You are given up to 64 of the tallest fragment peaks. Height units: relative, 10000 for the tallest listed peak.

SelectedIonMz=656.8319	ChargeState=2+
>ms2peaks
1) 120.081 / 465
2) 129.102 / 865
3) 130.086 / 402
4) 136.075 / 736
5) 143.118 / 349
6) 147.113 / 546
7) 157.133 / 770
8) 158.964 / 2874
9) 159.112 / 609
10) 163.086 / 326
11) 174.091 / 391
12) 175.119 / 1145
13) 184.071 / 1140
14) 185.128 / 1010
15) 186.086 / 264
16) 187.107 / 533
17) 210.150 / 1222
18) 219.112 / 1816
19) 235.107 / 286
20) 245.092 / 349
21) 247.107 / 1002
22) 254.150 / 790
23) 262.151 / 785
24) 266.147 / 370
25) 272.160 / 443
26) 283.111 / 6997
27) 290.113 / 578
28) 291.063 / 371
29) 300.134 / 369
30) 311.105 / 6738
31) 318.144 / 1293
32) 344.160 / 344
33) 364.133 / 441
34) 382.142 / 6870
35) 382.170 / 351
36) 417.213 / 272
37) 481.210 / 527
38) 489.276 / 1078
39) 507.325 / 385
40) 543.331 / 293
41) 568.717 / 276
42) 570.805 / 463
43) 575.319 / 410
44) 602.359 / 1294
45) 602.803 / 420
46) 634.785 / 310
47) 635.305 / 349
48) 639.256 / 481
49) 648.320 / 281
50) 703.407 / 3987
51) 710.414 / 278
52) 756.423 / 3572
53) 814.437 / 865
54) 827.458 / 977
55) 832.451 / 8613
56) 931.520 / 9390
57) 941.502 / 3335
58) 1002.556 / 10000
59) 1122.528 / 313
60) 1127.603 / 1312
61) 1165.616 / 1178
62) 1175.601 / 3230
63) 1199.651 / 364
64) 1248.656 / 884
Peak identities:
* 175.119 = y1
* 262.151 = y2
* 489.276 = y4
* 602.359 = y5
* 703.407 = y6
* 832.451 = y7
* 931.520 = y8
* 1002.556 = y9
* 1165.616 = y10
* 311.105 = b2
* 382.142 = b3
* 481.210 = b4
* 814.437 = y7-H2O
* 247.107 = b2-CH4SO
* 318.144 = b3-CH4SO
* 364.133 = b3-H2O
* 417.213 = b4-CH4SO
* 283.111 = a2
* 648.320 = parent-NH3 2+
* 235.107 = YA internal
* 136.075 = imm. Y
Interpretation: M[+15.9949]YAVETINLSR (prob. 0.99)
Calculated mass: 1311.6493 Da
Explained intensity: 64%
Species: Candidatus Nitrosocaldus
Order not fixed by the main ion series: N8-L9

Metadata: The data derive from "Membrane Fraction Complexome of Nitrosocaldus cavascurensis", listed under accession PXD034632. The biological material was derived from Candidatus Nitrosocaldus cavascurensis. Conditions of this sample: material: cell membrane fraction; medium: freshwater medium with 1 mM ammonium chloride and 1 mM pyruvate; setting: bioreactor batch culture at 68 °C, pH 7.0; extract: n-dodecyl-beta-D-maltoside solubilized membrane proteins, blue-native PAGE gel bands. Proteins were subjected to digestion with trypsin. Which instrument? Q Exactive HF. These are deconvoluted peaks, so an ion of higher charge, the precursor included, can appear at its 1+ m/z.